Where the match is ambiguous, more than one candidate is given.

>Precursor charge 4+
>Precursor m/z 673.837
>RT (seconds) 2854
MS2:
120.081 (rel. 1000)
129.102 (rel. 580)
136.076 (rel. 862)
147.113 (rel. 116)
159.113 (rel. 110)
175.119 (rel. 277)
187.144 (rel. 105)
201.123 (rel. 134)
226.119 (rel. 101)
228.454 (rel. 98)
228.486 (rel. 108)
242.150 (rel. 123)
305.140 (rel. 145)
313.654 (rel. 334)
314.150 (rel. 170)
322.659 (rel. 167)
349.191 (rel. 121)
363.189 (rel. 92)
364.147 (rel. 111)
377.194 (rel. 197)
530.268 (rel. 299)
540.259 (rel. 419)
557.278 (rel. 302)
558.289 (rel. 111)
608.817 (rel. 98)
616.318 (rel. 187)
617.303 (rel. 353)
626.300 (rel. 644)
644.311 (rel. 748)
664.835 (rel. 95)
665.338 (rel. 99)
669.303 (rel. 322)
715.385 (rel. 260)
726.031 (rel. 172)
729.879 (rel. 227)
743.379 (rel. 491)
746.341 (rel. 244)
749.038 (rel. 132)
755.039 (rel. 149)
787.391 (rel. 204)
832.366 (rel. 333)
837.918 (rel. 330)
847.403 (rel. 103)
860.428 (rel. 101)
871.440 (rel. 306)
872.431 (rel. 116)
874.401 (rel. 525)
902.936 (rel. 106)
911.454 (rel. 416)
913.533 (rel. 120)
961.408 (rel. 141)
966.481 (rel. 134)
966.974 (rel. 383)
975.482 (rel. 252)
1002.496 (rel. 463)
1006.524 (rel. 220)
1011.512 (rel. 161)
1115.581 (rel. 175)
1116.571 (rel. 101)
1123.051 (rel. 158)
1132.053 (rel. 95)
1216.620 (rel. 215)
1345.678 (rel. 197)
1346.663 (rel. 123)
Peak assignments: y1 +R = 175.119 | y5 = 530.268 | y6 +S = 617.303 | y7 +E = 746.341 | y8 +Q = 874.401 | y9 +K = 1002.496 | y10 +L = 1115.581 | y10^2 = 558.289 | y11 +T = 1216.620 | y11^2 = 608.817 | y12 +E = 1345.678 | y13^2 +I = 729.879 | y14^2 +D = 787.391 | y15^2 +T = 837.918 | y16^2 +F = 911.454 | y17^2 +Q = 975.482 | b6 = 557.278 | b7 +S = 644.311 | b7^2 = 322.659 | b8 +V = 743.379 | b9 +Q = 871.440 | y16-NH3^2 = 902.936 | y17-H2O^2 = 966.481 | y17-NH3^2 = 966.974 | b7-H2O = 626.300 | b7-H2O^2 = 313.654 | b7-NH3^2 = 314.150 | b8-H2O^2 = 363.189 | b13-H2O^2 = 665.338 | a7 = 616.318 | a8 = 715.385 | p^2 = 1346.663 | FTD internal = 364.147 | Imm-F = 120.081
Best match: TRGGGQSVQFTDIETLKQESPNGSR (99%)
Modified residues: none; Monoisotopic mass: 2691.3212 Da; Share of listed intensity explained: 64%; Backbone bonds with an ion: 16 of 24; Taxon: Homo sapiens; Precursor neutral mass: 2691.319 Da; Order not shown by the fragments: T1-Q6, P21-S24

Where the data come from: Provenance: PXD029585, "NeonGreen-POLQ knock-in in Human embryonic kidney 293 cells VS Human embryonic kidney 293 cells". The sample was taken from Homo sapiens. Sample conditions: strain: HEK-293T; material: nuclear extract; extract: mNeonGreen-Trap immunoprecipitation. Peptides were produced with trypsin as the protease. Spectra from Orbitrap Exploris 480, fragmentation method HCD.